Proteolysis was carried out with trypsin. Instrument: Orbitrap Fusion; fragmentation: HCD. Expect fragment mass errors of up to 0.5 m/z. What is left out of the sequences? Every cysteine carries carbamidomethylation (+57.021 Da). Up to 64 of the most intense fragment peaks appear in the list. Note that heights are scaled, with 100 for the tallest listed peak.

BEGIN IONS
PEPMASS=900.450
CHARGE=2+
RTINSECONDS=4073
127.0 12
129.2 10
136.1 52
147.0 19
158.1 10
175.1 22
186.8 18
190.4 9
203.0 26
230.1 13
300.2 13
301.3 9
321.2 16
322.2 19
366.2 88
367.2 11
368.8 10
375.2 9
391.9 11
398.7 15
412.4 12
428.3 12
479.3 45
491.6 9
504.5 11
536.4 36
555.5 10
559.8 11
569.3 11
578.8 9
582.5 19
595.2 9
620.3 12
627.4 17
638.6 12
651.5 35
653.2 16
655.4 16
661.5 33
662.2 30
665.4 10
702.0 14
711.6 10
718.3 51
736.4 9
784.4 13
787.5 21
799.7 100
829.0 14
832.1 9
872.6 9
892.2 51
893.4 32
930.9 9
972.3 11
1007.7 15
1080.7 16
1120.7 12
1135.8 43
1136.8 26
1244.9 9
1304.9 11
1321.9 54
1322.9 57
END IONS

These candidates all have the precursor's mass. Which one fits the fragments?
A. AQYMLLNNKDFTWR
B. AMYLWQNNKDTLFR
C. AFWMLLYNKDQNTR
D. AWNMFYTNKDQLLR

B (AMYLWQNNKDTLFR). Matched ions (b and y): 2 for A, 16 for B, 2 for C and 2 for D.

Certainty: confident, 99%
What each peak is:
immonium Y	136.1
y1-NH3	158.1
y1 or a2	175.1
b2	203.0
y2	322.2
b3	366.2
b3 isotope	367.2
b4	479.3
y8 2+	504.5
y4	536.4
y5	651.5
y10 2+	661.5
b5	665.4
y11 2+	718.3
y12 2+	799.7
y8	1007.7
y9	1135.8
y9 isotope	1136.8
y10	1321.9